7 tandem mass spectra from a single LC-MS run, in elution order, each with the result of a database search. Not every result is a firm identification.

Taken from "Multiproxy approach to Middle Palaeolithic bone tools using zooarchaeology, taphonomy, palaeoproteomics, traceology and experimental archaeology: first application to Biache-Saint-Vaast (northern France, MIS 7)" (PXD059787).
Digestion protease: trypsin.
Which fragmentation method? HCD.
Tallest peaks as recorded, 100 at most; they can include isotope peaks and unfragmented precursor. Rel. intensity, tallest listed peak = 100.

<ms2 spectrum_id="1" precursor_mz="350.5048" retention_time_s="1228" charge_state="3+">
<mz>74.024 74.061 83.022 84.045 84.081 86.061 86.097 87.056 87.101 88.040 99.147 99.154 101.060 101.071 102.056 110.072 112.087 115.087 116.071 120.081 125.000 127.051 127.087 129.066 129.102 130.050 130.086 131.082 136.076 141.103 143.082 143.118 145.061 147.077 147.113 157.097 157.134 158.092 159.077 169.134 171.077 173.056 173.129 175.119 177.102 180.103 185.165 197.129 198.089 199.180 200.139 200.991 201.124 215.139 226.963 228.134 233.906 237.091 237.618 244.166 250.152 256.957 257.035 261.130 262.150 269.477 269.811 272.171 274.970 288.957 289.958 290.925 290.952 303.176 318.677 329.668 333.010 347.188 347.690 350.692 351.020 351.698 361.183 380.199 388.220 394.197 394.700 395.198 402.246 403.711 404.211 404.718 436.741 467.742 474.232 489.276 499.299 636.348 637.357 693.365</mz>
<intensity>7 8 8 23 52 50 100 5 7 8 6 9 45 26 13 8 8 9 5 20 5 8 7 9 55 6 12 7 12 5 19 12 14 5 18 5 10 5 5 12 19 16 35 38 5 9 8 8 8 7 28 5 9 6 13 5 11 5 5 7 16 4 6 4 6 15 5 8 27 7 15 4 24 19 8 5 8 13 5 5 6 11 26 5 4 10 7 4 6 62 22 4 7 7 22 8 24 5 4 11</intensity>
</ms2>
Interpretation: DGAP[Oxidation]GFKGER
Assignment confidence: 90%
Other candidates: nothing close
Modifications: oxidation on P4
Share of listed intensity explained: 28%
Backbone bonds with an ion: 8 of 9
Fragment matches: 84.045 E-H2O immonium; 84.081 K-NH3 immonium; 88.040 a1; 102.056 E immonium; 112.087 R-NH3 immonium; 120.081 F immonium; 145.061 a2; 158.092 y1-NH3; 173.056 b2; 175.119 y1; 269.477 y7 3+; 269.811 y7 3+ M+1; 318.677 y5 2+; 347.188 y6 2+; 347.690 y6 2+ M+1; 361.183 y3; 403.711 y7 2+; 404.211 y7 2+ M+1; 467.742 y9 2+; 489.276 y4; 636.348 y5; 693.365 y6

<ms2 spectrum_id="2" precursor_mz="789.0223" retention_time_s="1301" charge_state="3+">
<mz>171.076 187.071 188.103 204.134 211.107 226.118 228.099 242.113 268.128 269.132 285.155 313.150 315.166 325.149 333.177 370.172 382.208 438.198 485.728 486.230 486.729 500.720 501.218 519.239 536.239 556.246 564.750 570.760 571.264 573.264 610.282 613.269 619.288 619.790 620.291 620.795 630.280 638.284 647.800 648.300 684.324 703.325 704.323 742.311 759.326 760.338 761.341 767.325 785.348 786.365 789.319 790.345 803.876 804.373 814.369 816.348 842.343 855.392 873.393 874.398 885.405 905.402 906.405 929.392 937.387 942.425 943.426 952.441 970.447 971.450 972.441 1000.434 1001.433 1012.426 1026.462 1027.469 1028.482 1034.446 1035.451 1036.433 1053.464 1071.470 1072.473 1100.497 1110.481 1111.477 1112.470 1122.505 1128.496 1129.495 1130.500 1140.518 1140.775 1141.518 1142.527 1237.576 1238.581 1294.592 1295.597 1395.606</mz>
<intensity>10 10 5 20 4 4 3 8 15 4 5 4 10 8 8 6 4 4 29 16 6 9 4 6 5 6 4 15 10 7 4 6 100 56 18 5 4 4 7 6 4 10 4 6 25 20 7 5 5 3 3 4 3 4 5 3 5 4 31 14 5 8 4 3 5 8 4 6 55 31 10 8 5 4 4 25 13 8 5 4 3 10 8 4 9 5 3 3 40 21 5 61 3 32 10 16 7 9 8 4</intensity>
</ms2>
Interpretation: GESGNKGEP[Oxidation]GAAGPP[Oxidation]GPP[Oxidation]GPSGEEGK
Assignment confidence: 75%
Other candidates: nothing close
Fragment matches: 171.076 internal P[Oxidation]G; 187.071 b2; 204.134 y2; 211.107 internal PP[Oxidation]; 226.118 internal AGP; 242.113 internal P[Oxidation]GA; 268.128 internal GPP[Oxidation]; 269.132 internal GPP[Oxidation] M+1; 313.150 internal P[Oxidation]GAA; 315.166 y3-H2O; 325.149 internal GPP[Oxidation]G; 333.177 y3; 370.172 internal P[Oxidation]GAAG; 438.198 internal P[Oxidation]GPP[Oxidation]G; 485.728 y10 2+; 486.230 y10 2+ M+1; 486.729 y10 2+ M+2; 500.720 b11 2+; 501.218 b11 2+ M+1; 519.239 y5; 536.239 b12 2+; 564.750 b13 2+; 570.760 y12 2+; 571.264 y12 2+ M+1; 573.264 b6; 610.282 y13-H2O 2+; 613.269 b14 2+; 619.288 y13 2+; 619.790 y13 2+ M+1; 620.291 y13 2+ M+2; 620.795 y13 2+ M+3; 630.280 b7; 647.800 y14 2+; 648.300 y14 2+ M+1; 703.325 y7; 704.323 y7 M+1; 759.326 b8; 760.338 y8; 761.341 y8 M+1; 803.876 y18 2+; 804.373 y18 2+ M+1; 855.392 y9-H2O; 873.393 y9; 874.398 y9 M+1; 929.392 b10; 970.447 y10; 971.450 y10 M+1; 972.441 a11; 1000.434 b11; 1001.433 b11 M+1; 1027.469 y11; 1053.464 b12-H2O; 1071.470 b12; 1072.473 b12 M+1; 1100.497 a13; 1110.481 b13-H2O; 1111.477 b13-H2O M+1; 1112.470 b13-H2O M+2; 1122.505 y12-H2O; 1128.496 b13; 1129.495 b13 M+1; 1130.500 b13 M+2; 1140.518 y12; 1141.518 y12 M+1; 1142.527 y12 M+2; 1237.576 y13; 1238.581 y13 M+1; 1294.592 y14; 1295.597 y14 M+1; 1395.606 b16

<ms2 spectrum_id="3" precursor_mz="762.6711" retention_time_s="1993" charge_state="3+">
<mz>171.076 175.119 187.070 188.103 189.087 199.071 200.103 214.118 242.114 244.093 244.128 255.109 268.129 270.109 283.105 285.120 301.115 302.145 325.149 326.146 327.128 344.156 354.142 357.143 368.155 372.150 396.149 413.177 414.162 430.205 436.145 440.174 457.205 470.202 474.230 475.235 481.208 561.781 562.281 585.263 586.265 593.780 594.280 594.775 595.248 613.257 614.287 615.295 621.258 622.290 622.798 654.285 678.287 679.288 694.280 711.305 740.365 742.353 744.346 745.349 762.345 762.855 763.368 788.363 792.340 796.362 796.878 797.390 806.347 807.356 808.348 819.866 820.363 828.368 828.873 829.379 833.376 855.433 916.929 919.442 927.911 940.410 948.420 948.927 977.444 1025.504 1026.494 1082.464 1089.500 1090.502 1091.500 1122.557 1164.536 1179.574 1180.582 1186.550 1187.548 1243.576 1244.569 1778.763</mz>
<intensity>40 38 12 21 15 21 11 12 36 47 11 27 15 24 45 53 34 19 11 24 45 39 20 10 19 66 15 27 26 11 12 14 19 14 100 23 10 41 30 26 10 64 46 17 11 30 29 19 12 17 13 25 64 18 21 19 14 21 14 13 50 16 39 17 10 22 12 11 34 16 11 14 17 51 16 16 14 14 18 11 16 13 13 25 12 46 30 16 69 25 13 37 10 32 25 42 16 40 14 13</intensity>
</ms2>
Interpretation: GSP[Oxidation]GPSGTP[Oxidation]GDTGPP[Oxidation]GLQGM[Oxidation]P[Oxidation]GER
Assignment confidence: 35%
Other candidates: nothing close
Fragment matches: 175.119 y1; 242.114 internal GPS; 268.129 internal P[Oxidation]GP; 325.149 internal GPP[Oxidation]G; 344.156 y3-NH3; 457.205 y4-NH3; 474.230 y4; 475.235 y4 M+1; 481.208 b6-H2O; 561.781 y11-CH4SO 2+; 562.281 y11-CH4SO 2+ M+1; 585.263 y11-NH3 2+; 593.780 y11 2+; 594.280 y11 2+ M+1; 614.287 y6-CH4SO; 615.295 y6-CH4SO M+1; 622.290 y12 2+; 678.287 y6; 679.288 y6 M+1; 742.353 y7-CH4SO; 806.347 y7; 807.356 y7 M+1; 855.433 y8-CH4SO; 1025.504 y10-CH4SO; 1089.500 y10; 1090.502 y10 M+1; 1091.500 y10 M+2; 1122.557 y11-CH4SO; 1179.574 y12-CH4SO; 1180.582 y12-CH4SO M+1; 1186.550 y11; 1187.548 y11 M+1; 1243.576 y12; 1244.569 y12 M+1

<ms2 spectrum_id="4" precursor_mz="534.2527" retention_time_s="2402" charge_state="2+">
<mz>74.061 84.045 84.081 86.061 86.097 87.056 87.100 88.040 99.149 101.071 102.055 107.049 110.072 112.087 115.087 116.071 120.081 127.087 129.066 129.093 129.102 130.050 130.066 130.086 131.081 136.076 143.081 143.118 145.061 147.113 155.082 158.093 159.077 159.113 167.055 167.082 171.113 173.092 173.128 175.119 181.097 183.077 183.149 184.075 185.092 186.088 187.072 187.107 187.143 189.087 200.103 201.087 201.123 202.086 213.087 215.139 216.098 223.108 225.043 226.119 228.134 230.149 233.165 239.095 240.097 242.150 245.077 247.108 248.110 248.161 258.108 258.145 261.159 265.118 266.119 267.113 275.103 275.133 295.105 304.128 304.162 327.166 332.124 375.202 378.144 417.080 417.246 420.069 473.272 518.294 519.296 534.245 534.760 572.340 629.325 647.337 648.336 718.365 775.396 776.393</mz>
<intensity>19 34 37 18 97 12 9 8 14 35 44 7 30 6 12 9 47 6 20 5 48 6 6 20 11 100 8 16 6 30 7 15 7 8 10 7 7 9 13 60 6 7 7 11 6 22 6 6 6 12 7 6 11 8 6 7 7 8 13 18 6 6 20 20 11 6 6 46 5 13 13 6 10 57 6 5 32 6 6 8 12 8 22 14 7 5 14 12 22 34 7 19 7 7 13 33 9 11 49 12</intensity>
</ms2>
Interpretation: EYGAETLER
Assignment confidence: 99%
Other candidates: nothing close
Modifications: none
Share of listed intensity explained: 43%
Backbone bonds with an ion: 6 of 8
Fragment matches: 74.061 T immonium; 84.045 E-H2O immonium; 86.097 L/I immonium; 87.100 L/I immonium M+1; 102.055 a1; 112.087 R-NH3 immonium; 136.076 Y immonium; 158.093 y1-NH3; 175.119 y1; 240.097 internal GAE-H2O; 258.108 internal GAE; 265.118 a2; 266.119 a2 M+1; 275.103 b2-H2O; 304.162 y2; 332.124 b3-H2O; 417.246 y3; 518.294 y4; 519.296 y4 M+1; 629.325 y5-H2O; 647.337 y5; 648.336 y5 M+1; 775.396 y7; 776.393 y7 M+1

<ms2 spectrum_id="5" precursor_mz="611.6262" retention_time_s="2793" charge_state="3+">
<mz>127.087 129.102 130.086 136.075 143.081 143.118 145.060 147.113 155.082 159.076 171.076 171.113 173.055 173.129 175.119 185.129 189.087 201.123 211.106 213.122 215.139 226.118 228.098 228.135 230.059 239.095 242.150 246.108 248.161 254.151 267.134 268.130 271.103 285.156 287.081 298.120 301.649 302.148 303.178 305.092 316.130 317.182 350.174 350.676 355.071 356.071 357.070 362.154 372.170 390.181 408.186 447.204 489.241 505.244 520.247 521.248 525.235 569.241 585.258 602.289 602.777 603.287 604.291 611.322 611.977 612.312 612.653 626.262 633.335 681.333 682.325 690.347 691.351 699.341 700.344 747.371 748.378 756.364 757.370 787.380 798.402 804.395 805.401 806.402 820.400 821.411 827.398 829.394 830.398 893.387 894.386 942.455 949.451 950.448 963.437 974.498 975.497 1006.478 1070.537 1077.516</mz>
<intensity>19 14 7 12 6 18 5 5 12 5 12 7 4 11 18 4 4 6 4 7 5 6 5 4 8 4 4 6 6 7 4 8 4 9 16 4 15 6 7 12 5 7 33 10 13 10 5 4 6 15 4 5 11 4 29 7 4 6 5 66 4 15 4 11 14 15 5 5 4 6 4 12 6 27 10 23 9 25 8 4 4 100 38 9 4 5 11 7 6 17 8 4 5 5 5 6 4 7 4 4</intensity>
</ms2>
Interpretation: GPP[Oxidation]GPM[Oxidation]GPP[Oxidation]GLAGPP[Oxidation]GEAGR
Assignment confidence: 45%
Other candidates: GPP[Oxidation]GP[Oxidation]MGPP[Oxidation]GLAGPP[Oxidation]GEAGR, probability 15%
The doubt is over which residue is modified.
Fragment matches under the best match: 127.087 a2; 155.082 b2; 175.119 y1; 226.118 internal AGP; 242.150 internal GLA; 268.130 b3; 301.649 y6 2+; 302.148 y6 2+ M+1; 303.178 y3; 350.174 y7 2+; 350.676 y7 2+ M+1; 489.241 y5; 505.244 b6-CH4SO; 569.241 b6; 585.258 y6-NH3; 602.289 y6; 603.287 y6 M+1; 604.291 y6 M+2; 626.262 b7; 681.333 y7-H2O; 682.325 y7-NH3; 699.341 y7; 700.344 y7 M+1; 756.364 y8; 757.370 y8 M+1; 827.398 y9; 893.387 b10; 894.386 b10 M+1; 1006.478 b11; 1077.516 b12

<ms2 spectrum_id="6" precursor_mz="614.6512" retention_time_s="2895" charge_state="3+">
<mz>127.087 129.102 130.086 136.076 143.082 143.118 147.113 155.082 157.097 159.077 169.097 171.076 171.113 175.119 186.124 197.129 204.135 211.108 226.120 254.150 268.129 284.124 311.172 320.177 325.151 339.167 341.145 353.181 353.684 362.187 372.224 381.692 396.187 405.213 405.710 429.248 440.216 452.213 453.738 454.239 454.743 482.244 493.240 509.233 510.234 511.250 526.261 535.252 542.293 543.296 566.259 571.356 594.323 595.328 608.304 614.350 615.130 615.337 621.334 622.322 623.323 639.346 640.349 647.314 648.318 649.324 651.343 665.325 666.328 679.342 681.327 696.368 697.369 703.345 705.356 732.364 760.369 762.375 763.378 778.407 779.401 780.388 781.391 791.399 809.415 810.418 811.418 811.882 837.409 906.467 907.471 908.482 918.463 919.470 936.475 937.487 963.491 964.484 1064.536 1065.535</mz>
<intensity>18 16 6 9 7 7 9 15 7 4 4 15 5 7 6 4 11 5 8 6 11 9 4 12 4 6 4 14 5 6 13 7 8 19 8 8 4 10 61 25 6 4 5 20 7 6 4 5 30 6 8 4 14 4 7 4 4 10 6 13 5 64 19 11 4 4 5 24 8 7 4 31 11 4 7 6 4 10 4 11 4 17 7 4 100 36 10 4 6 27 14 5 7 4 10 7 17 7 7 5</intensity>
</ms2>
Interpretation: VGPP[Oxidation]GP[Oxidation]AGITGPP[Oxidation]GPP[Oxidation]GPAGK
Assignment confidence: 40%
Other candidates: VGP[Oxidation]P[Oxidation]GPAGITGPP[Oxidation]GPP[Oxidation]GPAGK, probability 25%
The doubt is over which residue is modified.
Fragment matches under the best match: 127.087 internal GP-CO; 129.102 a2; 130.086 y1-NH3; 143.082 internal P[Oxidation]G-CO; 143.118 internal GI-CO; 147.113 y1; 155.082 internal GP; 157.097 b2; 159.077 internal TG; 169.097 internal PA; 171.076 internal P[Oxidation]G; 171.113 internal GI; 186.124 y2-H2O; 204.135 y2; 211.108 internal PP[Oxidation]; 226.120 internal GPA; 254.150 b3; 268.129 internal GPP[Oxidation]; 284.124 internal P[Oxidation]GP[Oxidation]; 320.177 y7 2+; 325.151 internal GPP[Oxidation]G; 339.167 internal P[Oxidation]GPA; 372.224 y4; 396.187 internal P[Oxidation]GPAG; 405.213 y9 2+; 405.710 y9 2+ M+1; 429.248 y5; 452.213 internal PP[Oxidation]GP[Oxidation]A; 453.738 y10 2+; 454.239 y10 2+ M+1; 454.743 y10 2+ M+2; 482.244 y11 2+; 493.240 internal PP[Oxidation]GPAG; 509.233 internal PP[Oxidation]GP[Oxidation]AG; 510.234 internal PP[Oxidation]GP[Oxidation]AG M+1; 535.252 internal PP[Oxidation]GPP[Oxidation]G; 542.293 y6; 543.296 y6 M+1; 608.304 b7; 622.322 y7-NH3; 623.323 y7-NH3 M+1; 639.346 y7; 640.349 y7 M+1; 647.314 b8-H2O; 648.318 b8-H2O M+1; 665.325 b8; 666.328 b8 M+1; 679.342 y8-NH3; 696.368 y8; 697.369 y8 M+1; 778.407 b9; 809.415 y9; 810.418 y9 M+1; 811.418 y9 M+2; 906.467 y10; 907.471 y10 M+1; 908.482 a11; 918.463 b11-H2O; 919.470 b11-H2O M+1; 936.475 b11; 963.491 y11; 1064.536 y12; 1065.535 y12 M+1

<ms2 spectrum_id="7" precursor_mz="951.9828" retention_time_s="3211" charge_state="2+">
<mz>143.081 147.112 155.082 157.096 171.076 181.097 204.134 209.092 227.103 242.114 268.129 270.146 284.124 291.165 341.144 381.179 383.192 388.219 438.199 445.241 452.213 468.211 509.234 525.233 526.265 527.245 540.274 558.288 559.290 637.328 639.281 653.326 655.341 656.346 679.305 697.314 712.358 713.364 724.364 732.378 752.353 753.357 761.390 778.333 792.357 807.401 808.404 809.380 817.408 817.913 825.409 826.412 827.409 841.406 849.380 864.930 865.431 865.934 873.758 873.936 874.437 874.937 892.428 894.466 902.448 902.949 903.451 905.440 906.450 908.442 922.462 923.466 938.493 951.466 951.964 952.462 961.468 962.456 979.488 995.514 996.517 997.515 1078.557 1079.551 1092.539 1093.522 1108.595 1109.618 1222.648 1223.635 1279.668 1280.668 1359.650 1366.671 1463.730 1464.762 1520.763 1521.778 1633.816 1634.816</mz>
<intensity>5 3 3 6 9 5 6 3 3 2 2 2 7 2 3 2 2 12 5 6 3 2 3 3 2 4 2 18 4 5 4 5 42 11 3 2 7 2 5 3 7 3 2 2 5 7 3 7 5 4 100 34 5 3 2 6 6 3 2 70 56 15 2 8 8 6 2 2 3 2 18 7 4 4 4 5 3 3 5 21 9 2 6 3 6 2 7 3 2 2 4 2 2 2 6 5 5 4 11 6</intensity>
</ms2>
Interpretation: VGP[Oxidation]P[Oxidation]GPSGNIGLP[Oxidation]GPP[Oxidation]GPSGK
Assignment confidence: 90%
Other candidates: nothing close
Modifications: oxidation on P3, oxidation on P4, oxidation on P13 and oxidation on P16
Share of listed intensity explained: 81%
Backbone bonds with an ion: 20 of 20
Fragment matches: 143.081 internal GP[Oxidation]-CO; 147.112 y1; 155.082 internal GP; 157.096 b2; 171.076 internal GP[Oxidation]; 204.134 y2; 227.103 internal P[Oxidation]P[Oxidation]; 242.114 internal GPS; 268.129 internal P[Oxidation]GP; 270.146 b3; 284.124 internal GP[Oxidation]P[Oxidation]; 291.165 y3; 341.144 internal GP[Oxidation]P[Oxidation]G; 381.179 internal P[Oxidation]P[Oxidation]GP; 383.192 b4; 388.219 y4; 438.199 internal P[Oxidation]GPP[Oxidation]G; 445.241 y5; 452.213 internal PP[Oxidation]GPS; 468.211 internal P[Oxidation]P[Oxidation]GPS; 509.234 internal PP[Oxidation]GPSG; 525.233 internal P[Oxidation]P[Oxidation]GPSG; 526.265 internal PSGNIG; 540.274 y6-H2O; 558.288 y6; 559.290 y6 M+1; 637.328 y7-H2O; 655.341 y7; 656.346 y7 M+1; 712.358 y8; 713.364 y8 M+1; 732.378 y16 2+; 778.333 b9-NH3; 807.401 y9-H2O; 808.404 y9-H2O M+1; 817.408 y18 2+; 817.913 y18 2+ M+1; 825.409 y9; 826.412 y9 M+1; 827.409 y9 M+2; 864.930 y19-H2O 2+; 865.431 y19-H2O 2+ M+1; 865.934 y19-H2O 2+ M+2; 873.936 y19 2+; 874.437 y19 2+ M+1; 874.937 y19 2+ M+2; 902.448 y20 2+; 902.949 y20 2+ M+1; 903.451 y20 2+ M+2; 908.442 b10; 938.493 y10; 995.514 y11; 996.517 y11 M+1; 997.515 y11 M+2; 1078.557 b12; 1079.551 b12 M+1; 1108.595 y12; 1222.648 y13; 1279.668 y14; 1280.668 y14 M+1; 1366.671 y15; 1463.730 y16; 1520.763 y17; 1521.778 y17 M+1; 1633.816 y18; 1634.816 y18 M+1